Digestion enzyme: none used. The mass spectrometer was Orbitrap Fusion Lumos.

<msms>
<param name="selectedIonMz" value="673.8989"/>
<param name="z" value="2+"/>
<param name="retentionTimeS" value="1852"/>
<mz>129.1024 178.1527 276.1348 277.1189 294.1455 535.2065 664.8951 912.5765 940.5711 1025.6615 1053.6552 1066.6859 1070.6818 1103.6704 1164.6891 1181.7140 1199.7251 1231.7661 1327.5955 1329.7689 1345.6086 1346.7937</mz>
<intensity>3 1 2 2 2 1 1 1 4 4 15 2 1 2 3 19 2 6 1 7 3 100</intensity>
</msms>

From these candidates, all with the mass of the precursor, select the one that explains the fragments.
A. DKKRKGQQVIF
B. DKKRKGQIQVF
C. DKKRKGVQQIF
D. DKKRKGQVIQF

D fits best. Matches among the b and y ions: 3 for A, 3 for B, 4 for C and 6 for D.

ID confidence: very strong
Assignments: prec 1346.7937 | b10 1181.7140 | b9 1053.6552 | y10 1231.7661 | a9 1025.6615 | b8 940.5711 | b10-NH3 1164.6891 | y9 1103.6704 | y2 294.1455 | y2-H2O 276.1348 | y2-NH3 277.1189 | a8 912.5765 | prec-H2O++ 664.8951